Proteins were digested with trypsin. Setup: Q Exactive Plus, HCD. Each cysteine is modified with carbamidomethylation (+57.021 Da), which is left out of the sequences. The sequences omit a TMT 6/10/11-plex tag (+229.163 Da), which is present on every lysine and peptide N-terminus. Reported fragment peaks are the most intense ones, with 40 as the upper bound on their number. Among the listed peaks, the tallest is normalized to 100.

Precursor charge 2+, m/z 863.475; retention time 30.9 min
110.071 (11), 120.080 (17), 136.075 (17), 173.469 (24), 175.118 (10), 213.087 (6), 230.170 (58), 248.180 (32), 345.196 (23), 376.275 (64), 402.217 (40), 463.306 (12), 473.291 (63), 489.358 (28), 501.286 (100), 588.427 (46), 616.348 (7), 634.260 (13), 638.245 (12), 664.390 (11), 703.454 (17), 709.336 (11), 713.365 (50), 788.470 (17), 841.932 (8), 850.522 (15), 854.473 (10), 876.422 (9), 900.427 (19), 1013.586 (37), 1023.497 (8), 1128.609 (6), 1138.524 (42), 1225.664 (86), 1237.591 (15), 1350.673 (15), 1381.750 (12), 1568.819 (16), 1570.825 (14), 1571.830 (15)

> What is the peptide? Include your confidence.
DGVPDYFDVIK
Posterior probability: 0.99
Alternative assignments: -

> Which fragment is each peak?
| m/z | ion |
|---|---|
| 120.080 | F immonium |
| 136.075 | Y immonium |
| 213.087 | int(PD) |
| 230.170 | cleaved tag |
| 345.196 | b1 |
| 376.275 | y1 |
| 402.217 | b2 |
| 473.291 | a3 |
| 489.358 | y2 |
| 501.286 | b3 |
| 588.427 | y3 |
| 638.245 | int(PDYFD) |
| 703.454 | y4 |
| 713.365 | b5 |
| 850.522 | y5 |
| 854.473 | parent-H2O^2+ |
| 876.422 | b6 |
| 1013.586 | y6 |
| 1023.497 | b7 |
| 1128.609 | y7 |
| 1138.524 | b8 |
| 1225.664 | y8 |
| 1237.591 | b9 |
| 1350.673 | b10 |
| 1381.750 | y10 |

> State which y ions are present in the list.
y1, y2, y3, y4, y5, y6, y7, y8 and y10.